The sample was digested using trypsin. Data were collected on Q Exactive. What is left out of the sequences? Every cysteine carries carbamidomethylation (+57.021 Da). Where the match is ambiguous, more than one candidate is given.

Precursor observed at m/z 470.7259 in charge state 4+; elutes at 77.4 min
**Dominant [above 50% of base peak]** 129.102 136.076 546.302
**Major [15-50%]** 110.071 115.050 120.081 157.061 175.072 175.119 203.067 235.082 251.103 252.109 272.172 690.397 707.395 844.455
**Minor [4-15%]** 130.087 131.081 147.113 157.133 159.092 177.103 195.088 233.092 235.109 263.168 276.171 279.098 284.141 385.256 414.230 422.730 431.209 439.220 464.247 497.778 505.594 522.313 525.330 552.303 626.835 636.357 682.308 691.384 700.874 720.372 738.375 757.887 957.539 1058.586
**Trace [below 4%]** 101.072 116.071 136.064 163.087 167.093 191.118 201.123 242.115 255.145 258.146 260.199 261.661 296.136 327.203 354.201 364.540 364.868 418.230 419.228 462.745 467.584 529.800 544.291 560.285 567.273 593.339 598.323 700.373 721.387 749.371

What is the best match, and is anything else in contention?
SDYDFGHTLHANHLPR
Certainty: 0.99

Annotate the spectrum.
175.119 (y1), 272.172 (y2), 385.256 (y3), 522.313 (y4), 261.661 (y4²⁺), 636.357 (y5), 707.395 (y6), 354.201 (y6²⁺), 844.455 (y7), 422.730 (y7²⁺), 957.539 (y8), 1058.586 (y9), 529.800 (y9²⁺), 598.323 (y10²⁺), 626.835 (y11²⁺), 418.230 (y11³⁺), 700.373 (y12²⁺), 757.887 (y13²⁺), 505.594 (y13³⁺), 203.067 (b2), 255.145 (y2-NH3), 749.371 (y13-NH3²⁺), 175.072 (a2), 296.136 (int(GHT)), 110.071 (immonium H), 120.081 (immonium F), 136.076 (immonium Y), 700.874 (y12²⁺+i)